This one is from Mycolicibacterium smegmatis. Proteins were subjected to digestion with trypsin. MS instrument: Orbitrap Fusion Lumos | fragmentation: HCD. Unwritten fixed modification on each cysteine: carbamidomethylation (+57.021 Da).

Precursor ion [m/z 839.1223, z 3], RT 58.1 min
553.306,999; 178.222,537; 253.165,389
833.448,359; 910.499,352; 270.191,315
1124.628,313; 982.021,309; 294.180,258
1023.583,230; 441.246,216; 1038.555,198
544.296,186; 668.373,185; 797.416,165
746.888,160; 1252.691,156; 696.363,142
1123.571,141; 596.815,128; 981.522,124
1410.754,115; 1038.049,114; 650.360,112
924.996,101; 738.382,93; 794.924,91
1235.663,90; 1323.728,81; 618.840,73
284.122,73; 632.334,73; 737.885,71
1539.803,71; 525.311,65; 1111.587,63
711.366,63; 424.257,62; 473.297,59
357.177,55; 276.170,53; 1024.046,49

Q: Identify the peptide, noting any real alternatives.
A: LRPGEPPTKESAQTLLENLFFK, 99%

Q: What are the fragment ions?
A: 553.306 b5; 253.165 b2-NH3; 833.448 precursor-NH3^3; 910.499 y7; 270.191 b2; 1124.628 y9; 982.021 y17^2; 294.180 y2; 1023.583 y8; 441.246 y3; 1038.555 b19^2 iso1; 544.296 b10-H2O^2; 668.373 y5; 797.416 y6; 746.888 b14^2; 1252.691 y10; 696.363 b13^2; 596.815 b11^2; 1410.754 y12; 1038.049 b19^2; 650.360 b6; 738.382 b14-H2O^2 iso1; 1235.663 y10-NH3; 1323.728 y11; 284.122 internal PGE; 632.334 b12^2; 737.885 b14-H2O^2; 1539.803 y13; 525.311 a5; 1111.587 b20^2; 357.177 internal LEN; 276.170 y2-H2O

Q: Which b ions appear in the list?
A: b2, b5, b6, b11, b12, b13, b14, b19 and b20.

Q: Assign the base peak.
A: The peak at m/z 553.306 is assigned to b5, which represents the first 5 residues (LRPGE), charge 1+.